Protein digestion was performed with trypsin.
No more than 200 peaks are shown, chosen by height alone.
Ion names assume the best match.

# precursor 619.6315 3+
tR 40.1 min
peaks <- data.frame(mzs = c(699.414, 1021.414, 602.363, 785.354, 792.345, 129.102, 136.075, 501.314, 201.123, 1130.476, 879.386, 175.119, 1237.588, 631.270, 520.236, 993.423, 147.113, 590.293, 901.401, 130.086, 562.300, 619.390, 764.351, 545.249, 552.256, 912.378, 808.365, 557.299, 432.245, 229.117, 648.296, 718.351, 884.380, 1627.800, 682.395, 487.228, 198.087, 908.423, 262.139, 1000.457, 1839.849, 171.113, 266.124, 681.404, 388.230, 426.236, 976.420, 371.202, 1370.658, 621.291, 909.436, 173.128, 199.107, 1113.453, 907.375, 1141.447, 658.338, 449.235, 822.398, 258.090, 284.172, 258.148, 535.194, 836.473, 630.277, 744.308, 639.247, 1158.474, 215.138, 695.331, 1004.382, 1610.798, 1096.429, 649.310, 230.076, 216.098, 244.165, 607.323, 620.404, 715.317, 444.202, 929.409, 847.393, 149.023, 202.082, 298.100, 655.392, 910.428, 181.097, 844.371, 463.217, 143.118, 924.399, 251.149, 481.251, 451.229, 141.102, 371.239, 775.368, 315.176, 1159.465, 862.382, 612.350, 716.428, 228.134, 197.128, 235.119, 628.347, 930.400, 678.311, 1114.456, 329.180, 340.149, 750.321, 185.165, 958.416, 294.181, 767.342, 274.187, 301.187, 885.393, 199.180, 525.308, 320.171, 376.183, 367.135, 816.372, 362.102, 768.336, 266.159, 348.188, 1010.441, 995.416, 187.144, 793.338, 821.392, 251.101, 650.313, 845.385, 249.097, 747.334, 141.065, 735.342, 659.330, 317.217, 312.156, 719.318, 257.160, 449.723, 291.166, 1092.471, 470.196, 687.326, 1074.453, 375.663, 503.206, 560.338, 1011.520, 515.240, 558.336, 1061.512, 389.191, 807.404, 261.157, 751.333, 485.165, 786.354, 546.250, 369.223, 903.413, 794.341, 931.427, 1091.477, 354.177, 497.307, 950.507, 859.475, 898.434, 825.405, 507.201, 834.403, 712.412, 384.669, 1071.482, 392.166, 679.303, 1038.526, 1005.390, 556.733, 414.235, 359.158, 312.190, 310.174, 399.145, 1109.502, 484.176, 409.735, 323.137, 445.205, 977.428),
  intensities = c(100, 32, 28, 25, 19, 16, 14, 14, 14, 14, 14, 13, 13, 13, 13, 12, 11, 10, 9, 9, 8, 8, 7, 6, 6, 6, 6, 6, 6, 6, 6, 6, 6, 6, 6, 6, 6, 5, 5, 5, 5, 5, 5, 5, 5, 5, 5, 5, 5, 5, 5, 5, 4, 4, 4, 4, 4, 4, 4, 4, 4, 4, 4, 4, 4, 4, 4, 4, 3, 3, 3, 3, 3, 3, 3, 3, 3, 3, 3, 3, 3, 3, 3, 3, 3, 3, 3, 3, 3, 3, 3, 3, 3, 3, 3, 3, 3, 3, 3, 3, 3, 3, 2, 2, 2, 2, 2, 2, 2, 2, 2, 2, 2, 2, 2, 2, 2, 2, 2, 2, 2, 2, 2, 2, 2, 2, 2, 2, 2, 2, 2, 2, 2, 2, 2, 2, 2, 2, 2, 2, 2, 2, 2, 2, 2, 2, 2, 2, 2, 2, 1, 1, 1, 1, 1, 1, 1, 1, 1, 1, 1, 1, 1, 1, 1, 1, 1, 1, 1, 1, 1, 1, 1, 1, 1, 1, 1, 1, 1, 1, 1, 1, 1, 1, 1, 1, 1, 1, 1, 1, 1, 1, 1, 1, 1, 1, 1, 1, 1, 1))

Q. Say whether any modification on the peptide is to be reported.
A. Yes, list carbamidomethylation on C6.

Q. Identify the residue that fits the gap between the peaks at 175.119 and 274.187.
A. The interval measures 99.068 and matches valine (V), residue mass 99.068.

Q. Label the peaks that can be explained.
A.
m/z 175.119: y1
m/z 274.187: y2
m/z 388.230: y3
m/z 501.314: y4
m/z 602.363: y5
m/z 699.414: y6
m/z 836.473: y7
m/z 950.507: y8
m/z 557.299: y9^2
m/z 1370.658: y11
m/z 1627.800: y13
m/z 230.076: b2
m/z 487.228: b4
m/z 744.308: b6
m/z 907.375: b7
m/z 1021.414: b8
m/z 1158.474: b9
m/z 792.345: b13^2
m/z 257.160: y2-NH3
m/z 371.202: y3-NH3
m/z 681.404: y6-H2O
m/z 682.395: y6-NH3
m/z 409.735: y7-H2O^2
m/z 1610.798: y13-NH3
m/z 470.196: b4-NH3
m/z 1004.382: b8-NH3
m/z 1141.447: b9-NH3
m/z 202.082: a2
m/z 993.423: a8
m/z 1130.476: a9
m/z 171.113: int PT-CO
m/z 181.097: int PT-H2O
m/z 187.144: int TI-CO
m/z 197.128: int TI-H2O
m/z 199.107: int PT
m/z 215.138: int TI
m/z 228.134: int IN
m/z 235.119: int HP
m/z 258.090: int PC(+57.02)
m/z 294.181: int PTI-H2O
m/z 312.190: int PTI
m/z 329.180: int TIN
m/z 426.236: int PTIN
m/z 515.240: int TRPC(+57.02)
m/z 535.194: int PC(+57.02)YN
m/z 136.075: Y immonium
m/z 1005.390: b8-NH3+i

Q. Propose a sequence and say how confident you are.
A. NDTRPC(+57.02)YNHPTINVR [almost certain]

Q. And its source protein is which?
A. Putative 40s ribosomal protein S10 (G4VIL3), residues 25 to 39.

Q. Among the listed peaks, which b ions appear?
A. b2, b4, b6, b7, b8, b9 and b13.

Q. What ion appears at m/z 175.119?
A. The ion y1 gives the peak at m/z 175.119; it corresponds to the last residue (R), charge 1+.

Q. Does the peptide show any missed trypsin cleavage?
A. No.